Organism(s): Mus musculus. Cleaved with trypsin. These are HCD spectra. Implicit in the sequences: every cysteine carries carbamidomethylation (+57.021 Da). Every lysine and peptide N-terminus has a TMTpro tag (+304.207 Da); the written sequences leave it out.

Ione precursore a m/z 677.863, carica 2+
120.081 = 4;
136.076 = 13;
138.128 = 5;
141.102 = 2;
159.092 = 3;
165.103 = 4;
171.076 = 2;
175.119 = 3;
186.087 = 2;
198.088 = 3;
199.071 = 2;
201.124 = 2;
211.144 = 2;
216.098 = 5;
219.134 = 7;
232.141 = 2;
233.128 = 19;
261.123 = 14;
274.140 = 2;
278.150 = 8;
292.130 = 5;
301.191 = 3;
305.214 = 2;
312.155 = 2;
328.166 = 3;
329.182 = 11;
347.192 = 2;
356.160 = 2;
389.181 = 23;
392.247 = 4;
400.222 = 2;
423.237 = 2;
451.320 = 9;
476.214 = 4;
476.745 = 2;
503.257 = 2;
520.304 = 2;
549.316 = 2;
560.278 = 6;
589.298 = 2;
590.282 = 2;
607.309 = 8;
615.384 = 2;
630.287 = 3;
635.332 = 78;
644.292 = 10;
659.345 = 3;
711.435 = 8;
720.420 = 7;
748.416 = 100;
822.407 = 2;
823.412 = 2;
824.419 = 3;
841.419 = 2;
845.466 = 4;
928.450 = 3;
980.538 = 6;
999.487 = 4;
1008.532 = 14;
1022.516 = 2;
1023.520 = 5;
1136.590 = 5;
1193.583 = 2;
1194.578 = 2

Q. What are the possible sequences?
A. SQDLPYQSL, very high, 99%

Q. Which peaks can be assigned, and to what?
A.
* 219.134 = y2
* 347.192 = y3
* 607.309 = y5
* 392.247 = b1
* 520.304 = b2
* 635.332 = b3
* 748.416 = b4
* 845.466 = b5
* 1008.532 = b6
* 1136.590 = b7
* 201.124 = y2-H2O
* 329.182 = y3-H2O
* 589.298 = y5-H2O
* 590.282 = y5-NH3
* 720.420 = a4
* 980.538 = a6
* 198.088 = internal-QS-H2O
* 211.144 = internal-LP
* 216.098 = internal-QS
* 233.128 = internal-PY-CO
* 261.123 = internal-PY
* 292.130 = internal-YQ
* 389.181 = internal-PYQ
* 476.214 = internal-PYQS
* 136.076 = imm. Y
* 305.214 = intact tag

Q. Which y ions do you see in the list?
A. y2, y3 and y5.

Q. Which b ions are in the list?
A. b1, b2, b3, b4, b5, b6 and b7.

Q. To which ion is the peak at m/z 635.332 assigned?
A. The peak at m/z 635.332 is the ion b3, which here means the first 3 residues (SQD), charge 1+.

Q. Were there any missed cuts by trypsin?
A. Count: 0.